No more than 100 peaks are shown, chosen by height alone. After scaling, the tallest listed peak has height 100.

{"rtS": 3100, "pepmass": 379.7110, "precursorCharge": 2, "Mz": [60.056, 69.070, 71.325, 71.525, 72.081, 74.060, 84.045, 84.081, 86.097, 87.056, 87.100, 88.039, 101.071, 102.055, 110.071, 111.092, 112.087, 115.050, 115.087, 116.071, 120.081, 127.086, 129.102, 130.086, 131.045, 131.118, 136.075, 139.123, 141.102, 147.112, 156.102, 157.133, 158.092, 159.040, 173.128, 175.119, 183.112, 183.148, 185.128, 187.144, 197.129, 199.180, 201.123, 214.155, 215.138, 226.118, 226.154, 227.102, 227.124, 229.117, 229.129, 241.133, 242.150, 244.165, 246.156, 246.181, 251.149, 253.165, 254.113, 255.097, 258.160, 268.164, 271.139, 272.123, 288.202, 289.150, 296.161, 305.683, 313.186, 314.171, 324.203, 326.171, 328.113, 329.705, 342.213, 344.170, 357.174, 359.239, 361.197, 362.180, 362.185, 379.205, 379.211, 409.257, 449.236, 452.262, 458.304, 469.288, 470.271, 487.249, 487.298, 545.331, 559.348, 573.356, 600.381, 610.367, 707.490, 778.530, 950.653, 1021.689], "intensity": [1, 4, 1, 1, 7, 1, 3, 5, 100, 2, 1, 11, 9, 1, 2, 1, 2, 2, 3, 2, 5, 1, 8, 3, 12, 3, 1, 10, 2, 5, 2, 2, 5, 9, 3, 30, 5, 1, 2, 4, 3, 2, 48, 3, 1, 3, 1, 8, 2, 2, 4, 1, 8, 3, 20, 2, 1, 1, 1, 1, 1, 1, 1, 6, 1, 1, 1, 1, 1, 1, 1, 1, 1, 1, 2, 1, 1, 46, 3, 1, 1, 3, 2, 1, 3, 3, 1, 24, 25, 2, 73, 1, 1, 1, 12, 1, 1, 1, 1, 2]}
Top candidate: (+43.01)-DIGAIAR [85%]
Modifications: carbamylation on the N-terminus
Elemental formula: C31H55N11O11
Precursor mass error: -1.1 ppm
Matched intensity: 61%
Cleavages seen: 5 of 6
Observed mass: 757.407 Da
Residues the ladder does not order: G3-A4
Interpreted peaks:
86.097 imm L/I
87.100 imm L/I isotope
88.039 imm D
112.087 imm R-NH3
131.045 a1
157.133 internal-AI-CO
158.092 y1-NH3
159.040 b1
175.119 y1
185.128 internal-AI
229.129 y2-NH3
242.150 internal-IGA
246.156 y2
254.113 b2-H2O
272.123 b2
313.186 internal-GAIA
342.213 y3-NH3
359.239 y3
470.271 y5-NH3
487.298 y5
600.381 y6

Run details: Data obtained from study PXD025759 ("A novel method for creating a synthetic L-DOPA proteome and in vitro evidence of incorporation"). The biological source of the sample is Homo sapiens. Sample conditions: strain: SH-SY5Y; material: cell lysate tryptic digest (pooled, untreated cells); treatment: none (unconverted control digest); dose: none. The digesting enzyme was trypsin. The mass spectrometer used for acquisition was Q Exactive.